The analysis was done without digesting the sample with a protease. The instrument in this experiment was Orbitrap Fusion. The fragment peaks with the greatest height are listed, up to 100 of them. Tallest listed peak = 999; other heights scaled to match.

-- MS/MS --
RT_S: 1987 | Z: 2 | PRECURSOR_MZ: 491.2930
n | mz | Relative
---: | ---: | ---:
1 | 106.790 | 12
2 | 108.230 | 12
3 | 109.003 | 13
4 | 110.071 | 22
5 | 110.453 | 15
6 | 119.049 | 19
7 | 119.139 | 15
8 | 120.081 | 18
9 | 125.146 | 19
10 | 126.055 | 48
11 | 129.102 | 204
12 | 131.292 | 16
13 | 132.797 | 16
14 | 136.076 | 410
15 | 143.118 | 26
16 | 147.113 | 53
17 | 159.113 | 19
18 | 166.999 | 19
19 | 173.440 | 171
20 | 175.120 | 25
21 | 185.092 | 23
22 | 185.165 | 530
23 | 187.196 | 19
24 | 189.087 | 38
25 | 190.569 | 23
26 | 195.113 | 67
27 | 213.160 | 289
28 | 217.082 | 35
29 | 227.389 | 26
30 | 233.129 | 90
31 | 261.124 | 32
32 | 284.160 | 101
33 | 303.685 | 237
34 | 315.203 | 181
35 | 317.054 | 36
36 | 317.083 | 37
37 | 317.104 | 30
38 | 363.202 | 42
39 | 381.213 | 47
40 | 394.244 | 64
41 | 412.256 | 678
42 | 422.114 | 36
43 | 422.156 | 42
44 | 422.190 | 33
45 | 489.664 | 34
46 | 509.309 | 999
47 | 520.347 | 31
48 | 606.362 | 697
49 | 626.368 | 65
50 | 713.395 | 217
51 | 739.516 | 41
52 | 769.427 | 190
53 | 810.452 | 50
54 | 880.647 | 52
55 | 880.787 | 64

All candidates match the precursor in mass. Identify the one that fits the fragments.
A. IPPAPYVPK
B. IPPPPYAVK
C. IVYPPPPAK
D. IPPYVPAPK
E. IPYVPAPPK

The peptide is IVYPPPPAK (C). Ion matches (b and y): 1 for A, 1 for B, 8 for C, 3 for D and 3 for E.

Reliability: 0.99
Peak labels: 147.113 (y1), 315.203 (y3), 412.256 (y4), 509.309 (y5), 606.362 (y6), 303.685 (y6(2+)), 769.427 (y7), 213.160 (b2), 129.102 (y1-H2O), 394.244 (y4-H2O), 185.165 (a2), 195.113 (int PP), 233.129 (int YP-CO), 261.124 (int YP), 363.202 (int PPPA), 136.076 (imm. Y)